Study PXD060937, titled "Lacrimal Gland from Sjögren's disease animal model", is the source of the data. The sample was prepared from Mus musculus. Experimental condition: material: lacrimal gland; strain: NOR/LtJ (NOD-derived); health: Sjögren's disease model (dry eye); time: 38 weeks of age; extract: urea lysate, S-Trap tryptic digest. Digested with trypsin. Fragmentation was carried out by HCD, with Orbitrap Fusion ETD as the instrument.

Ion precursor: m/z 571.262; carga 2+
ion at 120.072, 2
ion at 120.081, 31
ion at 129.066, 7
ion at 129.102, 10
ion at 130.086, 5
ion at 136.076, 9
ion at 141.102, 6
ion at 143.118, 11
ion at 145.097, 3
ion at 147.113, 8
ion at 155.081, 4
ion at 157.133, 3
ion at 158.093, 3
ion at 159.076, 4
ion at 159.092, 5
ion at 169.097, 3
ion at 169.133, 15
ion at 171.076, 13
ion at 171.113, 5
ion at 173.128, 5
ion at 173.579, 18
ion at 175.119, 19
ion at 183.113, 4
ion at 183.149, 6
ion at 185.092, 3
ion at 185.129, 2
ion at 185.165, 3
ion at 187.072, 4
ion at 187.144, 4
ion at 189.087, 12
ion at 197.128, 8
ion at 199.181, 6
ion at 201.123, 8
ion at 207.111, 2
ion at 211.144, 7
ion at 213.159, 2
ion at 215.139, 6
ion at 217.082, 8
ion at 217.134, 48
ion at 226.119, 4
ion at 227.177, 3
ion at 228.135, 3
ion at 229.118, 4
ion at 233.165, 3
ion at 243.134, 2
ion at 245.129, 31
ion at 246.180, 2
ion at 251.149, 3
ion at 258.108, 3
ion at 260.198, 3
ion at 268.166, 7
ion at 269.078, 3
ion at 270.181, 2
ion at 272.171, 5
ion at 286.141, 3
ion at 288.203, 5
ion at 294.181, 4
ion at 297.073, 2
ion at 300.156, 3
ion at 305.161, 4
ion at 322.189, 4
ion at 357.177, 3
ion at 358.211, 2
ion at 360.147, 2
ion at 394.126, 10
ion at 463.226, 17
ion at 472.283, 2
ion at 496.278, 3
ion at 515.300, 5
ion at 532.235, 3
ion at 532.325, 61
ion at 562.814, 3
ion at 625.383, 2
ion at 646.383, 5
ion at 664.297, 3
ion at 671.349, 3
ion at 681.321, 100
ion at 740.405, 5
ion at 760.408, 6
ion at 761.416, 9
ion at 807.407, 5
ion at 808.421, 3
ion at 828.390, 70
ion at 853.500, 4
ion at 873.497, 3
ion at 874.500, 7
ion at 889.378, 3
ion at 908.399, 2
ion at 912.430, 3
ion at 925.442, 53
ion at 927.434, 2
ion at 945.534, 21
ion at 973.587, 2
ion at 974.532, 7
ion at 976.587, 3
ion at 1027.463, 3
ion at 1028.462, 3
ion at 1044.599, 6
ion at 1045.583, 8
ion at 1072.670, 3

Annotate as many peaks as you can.
m/z 681.32: y5
m/z 828.39: y6
m/z 532.33: y4
m/z 925.44: y7
m/z 217.13: internal-PF-CO
m/z 245.13: internal-PF
m/z 120.08: immonium F
m/z 175.12: y1
m/z 463.23: y7^2
m/z 189.09: a2
m/z 394.13: internal-PFC(mmts)
m/z 217.08: b2
m/z 211.14: internal-PI
m/z 183.15: internal-PI-CO
m/z 515.30: y4-NH3
m/z 305.16: y2-NH3
m/z 322.19: y2
m/z 269.08: internal-FC(mmts)-CO
m/z 664.30: y5-NH3
m/z 158.09: y1-NH3
m/z 286.14: a3
m/z 358.21: internal-PIF
m/z 297.07: internal-FC(mmts)

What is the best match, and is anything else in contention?
  TDPFC(mmts)PIFR: 99%

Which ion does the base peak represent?
m/z 681.321 is labelled y5, which refers to the last 5 residues (CPIFR), charge 1+.

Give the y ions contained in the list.
y1, y2, y4, y5, y6 and y7.

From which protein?
P2X purinoceptor 4 (P2rx4, Q9JJX6), residues 223 to 231.